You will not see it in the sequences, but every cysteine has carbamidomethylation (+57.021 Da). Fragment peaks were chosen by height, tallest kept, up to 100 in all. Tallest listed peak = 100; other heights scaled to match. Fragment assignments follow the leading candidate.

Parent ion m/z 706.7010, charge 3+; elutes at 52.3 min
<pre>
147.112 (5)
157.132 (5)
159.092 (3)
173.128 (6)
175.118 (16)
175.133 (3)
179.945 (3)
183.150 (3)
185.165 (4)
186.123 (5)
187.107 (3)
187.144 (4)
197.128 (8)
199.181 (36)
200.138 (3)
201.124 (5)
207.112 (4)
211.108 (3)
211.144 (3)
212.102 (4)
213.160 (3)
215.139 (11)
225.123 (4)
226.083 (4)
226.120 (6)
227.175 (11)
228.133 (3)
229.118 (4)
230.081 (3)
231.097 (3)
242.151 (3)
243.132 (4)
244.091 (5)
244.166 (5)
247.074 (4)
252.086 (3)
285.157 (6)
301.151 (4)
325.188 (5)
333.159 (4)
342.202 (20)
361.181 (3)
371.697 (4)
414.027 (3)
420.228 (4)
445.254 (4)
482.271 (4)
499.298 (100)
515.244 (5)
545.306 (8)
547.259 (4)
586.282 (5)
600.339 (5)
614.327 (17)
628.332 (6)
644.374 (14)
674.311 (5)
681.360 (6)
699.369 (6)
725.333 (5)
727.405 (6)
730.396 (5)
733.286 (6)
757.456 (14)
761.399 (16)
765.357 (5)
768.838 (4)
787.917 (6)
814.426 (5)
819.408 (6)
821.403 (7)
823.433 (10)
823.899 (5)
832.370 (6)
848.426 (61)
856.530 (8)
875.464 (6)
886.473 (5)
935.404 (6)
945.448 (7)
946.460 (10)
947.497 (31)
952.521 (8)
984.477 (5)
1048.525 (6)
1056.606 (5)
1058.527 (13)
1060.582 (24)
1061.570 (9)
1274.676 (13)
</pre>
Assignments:
ion	m/z
y1+ +R	175.118
y4+ +PNL	499.298
y5+ +D	614.327
y6+ +F	761.399
y7+ +S	848.426
y8+ +V	947.497
y9+ +L	1060.582
y11+ +DV	1274.676
y13++ +GK	730.396
y14++ +N(deam)	787.917
y15++ +A	823.433
y17++ +DM	946.460
b2+ +LI	227.175
b3+ +D	342.202
b10+	1058.527
y4-NH3+	482.271
y15-H2O++	814.426
a2+	199.181
int(VL-CO)	185.165
int(GK)	186.123
int(VS)	187.107
int(NL-CO)	200.138
int(ID-CO)	201.124
int(PN)	212.102
int(VL)	213.160
int(NL)	228.133
int(ID)	229.118
int(AN(deam)G)	244.091
int(DM)	247.074
int(N(deam)GK)	301.151
int(PNL)	325.188
Sequence: LIDMAN(deam)GKDVLVSFDPNLR, 99%
PTMs: deamidation on N6 | Formula: C93H152N24O30S | Monoisotopic mass: 2117.0827 Da | Error: -0.7 ppm | Source protein: Kinase, PfkB family (ANACAC_00494, B0MAB9) | Location: 151-169

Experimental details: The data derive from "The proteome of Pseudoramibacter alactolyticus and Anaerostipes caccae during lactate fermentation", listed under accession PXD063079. Species listed for the study: Anaerostipes caccae and Pseudoramibacter alactolyticus. Experimental condition: material: cells; time: mid-exponential phase. Digestion of the proteins employed trypsin. Mass spectrometer: Q Exactive. Fragmentation method: HCD.